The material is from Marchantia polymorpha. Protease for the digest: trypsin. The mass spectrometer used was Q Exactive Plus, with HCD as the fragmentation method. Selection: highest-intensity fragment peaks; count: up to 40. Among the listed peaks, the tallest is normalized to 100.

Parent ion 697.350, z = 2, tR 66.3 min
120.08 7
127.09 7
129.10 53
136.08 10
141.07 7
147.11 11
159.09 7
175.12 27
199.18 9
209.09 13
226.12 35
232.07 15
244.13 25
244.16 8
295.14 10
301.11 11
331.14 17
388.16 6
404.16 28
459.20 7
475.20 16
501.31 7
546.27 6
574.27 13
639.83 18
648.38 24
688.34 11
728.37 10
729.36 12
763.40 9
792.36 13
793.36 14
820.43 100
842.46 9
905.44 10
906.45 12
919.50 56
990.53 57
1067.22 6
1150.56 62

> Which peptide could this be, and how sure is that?
DKC(+57.02)AVGDFAAAIR, probability 99%

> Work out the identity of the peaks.
y1 +R (175.12); y5 (501.31); y6 +F (648.38); y7 +D (763.40); y8 +G (820.43); y9 +V (919.50); y10 +A (990.53); y11 +C(+57.02) (1150.56); y12++ +K (639.83); b2 +DK (244.13); b3 +C(+57.02) (404.16); b4 +A (475.20); b5 +V (574.27); b2-H2O (226.12); a5 (546.27); precursor-H2O++ (688.34); internal C(+57.02)A (232.07); internal C(+57.02)AV (331.14); internal C(+57.02)AVG (388.16); F immonium (120.08)

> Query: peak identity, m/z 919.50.
Assignment for m/z 919.50: y9, i.e. the last 9 residues (VGDFAAAIR), charge 1+.

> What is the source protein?
Large ribosomal subunit protein uL6c (AXG93_4773s1370, A0A176WJX4), residues 201 to 213; number of other genes with the same peptide: 1.